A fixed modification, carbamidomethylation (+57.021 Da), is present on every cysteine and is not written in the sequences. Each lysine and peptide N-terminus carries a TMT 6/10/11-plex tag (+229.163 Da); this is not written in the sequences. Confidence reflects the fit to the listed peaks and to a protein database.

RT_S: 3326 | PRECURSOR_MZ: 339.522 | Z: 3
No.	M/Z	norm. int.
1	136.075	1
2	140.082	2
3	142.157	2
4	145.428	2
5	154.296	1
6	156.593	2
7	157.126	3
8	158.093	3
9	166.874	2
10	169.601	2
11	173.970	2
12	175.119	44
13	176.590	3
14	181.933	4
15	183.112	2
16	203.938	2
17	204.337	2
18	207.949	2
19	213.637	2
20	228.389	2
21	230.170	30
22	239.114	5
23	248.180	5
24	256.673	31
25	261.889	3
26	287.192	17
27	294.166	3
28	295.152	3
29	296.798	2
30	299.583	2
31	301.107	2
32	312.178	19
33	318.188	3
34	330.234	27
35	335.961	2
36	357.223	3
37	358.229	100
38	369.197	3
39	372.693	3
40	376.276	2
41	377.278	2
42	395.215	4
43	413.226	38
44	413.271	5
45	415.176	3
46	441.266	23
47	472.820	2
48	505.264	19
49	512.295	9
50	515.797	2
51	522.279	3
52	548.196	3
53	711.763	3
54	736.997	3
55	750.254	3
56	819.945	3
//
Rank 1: GAM[+15.9949]VTHR - 99%
Cleavages seen: 6 of 6
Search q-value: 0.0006
Protein's organism: Homo sapiens
Fragment ions: 175.119: y1; 312.178: y2; 156.593: y2++; 413.226: y3; 512.295: y4; 287.192: b1; 358.229: b2; 505.264: b3; 158.093: y1-NH3; 294.166: y2-H2O; 295.152: y2-NH3; 395.215: y3-H2O; 441.266: b3-CH4SO; 330.234: a2; 318.188: prec-CH4SO+++; 239.114: int TH; 230.170: intact tag

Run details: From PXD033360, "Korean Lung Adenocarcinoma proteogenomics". In terms of species, the sample is from Homo sapiens. Experimental condition: material: lung tissue; clinical group: never-smoker lung adenocarcinoma without EGFR or ALK alteration; extract: tryptic peptides, high-pH reversed-phase fraction, global proteome; fraction: 18. Digest: trypsin. Fragmentation by HCD; spectra measured on Q Exactive.